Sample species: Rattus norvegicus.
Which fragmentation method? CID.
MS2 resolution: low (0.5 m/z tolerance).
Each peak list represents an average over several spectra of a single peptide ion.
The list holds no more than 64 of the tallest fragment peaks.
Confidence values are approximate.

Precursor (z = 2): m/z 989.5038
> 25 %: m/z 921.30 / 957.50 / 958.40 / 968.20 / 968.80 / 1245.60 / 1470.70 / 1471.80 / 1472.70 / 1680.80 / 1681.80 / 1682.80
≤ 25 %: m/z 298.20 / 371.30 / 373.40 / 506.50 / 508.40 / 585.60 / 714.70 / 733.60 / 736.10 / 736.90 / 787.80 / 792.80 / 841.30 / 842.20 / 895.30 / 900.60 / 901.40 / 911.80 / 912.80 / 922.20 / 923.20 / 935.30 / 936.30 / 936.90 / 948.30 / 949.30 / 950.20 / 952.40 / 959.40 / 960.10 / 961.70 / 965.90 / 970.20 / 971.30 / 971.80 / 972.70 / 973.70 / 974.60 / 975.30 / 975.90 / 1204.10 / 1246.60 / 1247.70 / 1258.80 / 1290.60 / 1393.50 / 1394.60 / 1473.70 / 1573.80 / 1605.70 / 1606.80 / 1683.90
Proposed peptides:
  HC[Carbamidomethyl]PLPQPTFWELVTPR | secure, 99%
PTMs: carbamidomethylation on C2
Backbone bonds with an ion: 8 of 15
Taxon: Rattus norvegicus
Peak identities: 298.20 (b2), 373.40 (y3), 508.40 (b4), 585.60 (y5), 736.10 (y12^2), 792.80 (y13^2), 841.30 (y14^2), 900.60 (y7), 921.30 (y15^2), 1245.60 (y10), 1393.50 (b11), 1394.60 (b11 M+1), 1470.70 (y12), 1471.80 (y12 M+1), 1605.70 (b13), 1606.80 (b13 M+1), 1680.80 (y14), 1681.80 (y14 M+1)